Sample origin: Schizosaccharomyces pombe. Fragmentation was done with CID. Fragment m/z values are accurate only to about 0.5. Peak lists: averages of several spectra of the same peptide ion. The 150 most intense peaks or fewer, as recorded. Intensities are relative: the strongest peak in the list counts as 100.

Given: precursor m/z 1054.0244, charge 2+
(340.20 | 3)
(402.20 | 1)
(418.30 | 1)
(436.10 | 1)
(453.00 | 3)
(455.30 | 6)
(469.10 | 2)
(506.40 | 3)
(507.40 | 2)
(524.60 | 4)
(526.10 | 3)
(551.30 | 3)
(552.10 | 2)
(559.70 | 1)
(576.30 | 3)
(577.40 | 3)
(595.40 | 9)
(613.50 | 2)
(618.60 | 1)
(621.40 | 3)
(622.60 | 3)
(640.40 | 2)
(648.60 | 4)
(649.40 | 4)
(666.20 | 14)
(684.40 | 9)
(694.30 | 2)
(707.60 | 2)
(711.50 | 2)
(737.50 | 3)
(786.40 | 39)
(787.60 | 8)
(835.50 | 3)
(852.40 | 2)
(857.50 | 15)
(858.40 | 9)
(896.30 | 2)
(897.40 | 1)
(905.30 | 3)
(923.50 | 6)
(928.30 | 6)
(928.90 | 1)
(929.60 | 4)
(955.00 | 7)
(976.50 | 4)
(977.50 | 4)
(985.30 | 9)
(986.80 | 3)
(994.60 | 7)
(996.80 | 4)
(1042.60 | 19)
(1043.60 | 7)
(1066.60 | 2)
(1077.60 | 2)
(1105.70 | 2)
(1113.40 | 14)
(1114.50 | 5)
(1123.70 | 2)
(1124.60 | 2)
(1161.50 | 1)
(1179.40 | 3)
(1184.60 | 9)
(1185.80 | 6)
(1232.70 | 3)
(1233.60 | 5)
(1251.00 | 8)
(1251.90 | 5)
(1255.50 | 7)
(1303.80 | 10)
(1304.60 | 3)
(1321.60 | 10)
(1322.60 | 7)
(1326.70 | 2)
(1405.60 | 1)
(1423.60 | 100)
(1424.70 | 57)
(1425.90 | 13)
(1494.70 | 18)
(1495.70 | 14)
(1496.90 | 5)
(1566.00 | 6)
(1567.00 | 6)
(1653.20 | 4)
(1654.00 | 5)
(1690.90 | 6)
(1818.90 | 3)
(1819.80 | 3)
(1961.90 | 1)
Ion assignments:
mz,ion
418.30,y4
455.30,b6
595.40,b8-H2O
666.20,b9-H2O
684.40,b9
786.40,y8
787.60,y8+i
852.40,b11
857.50,y9
858.40,y9+i
923.50,b12
928.30,y10
955.00,y24(2+)
976.50,b13-H2O
985.30,y11
994.60,b13
1042.60,y12
1043.60,y12+i
1113.40,y13
1114.50,y13+i
1179.40,b16
1184.60,y14
1232.70,b17-H2O
1255.50,y15
1303.80,b18-H2O
1321.60,b18
1322.60,b18+i
1326.70,y16
1423.60,y17
1424.70,y17+i
1494.70,y18
1495.70,y18+i
1818.90,b23
1819.80,b23+i
Best hit: PTGGAASAAPAAAAGGAAPAAEEAAK
Confidence in the match: 99%
Theoretical neutral mass: 2106.0342 Da
Share of listed intensity explained: 72%
Backbone bonds with an ion: 15 of 25
From protein: Large ribosomal subunit protein P2A (rpp201, P08094)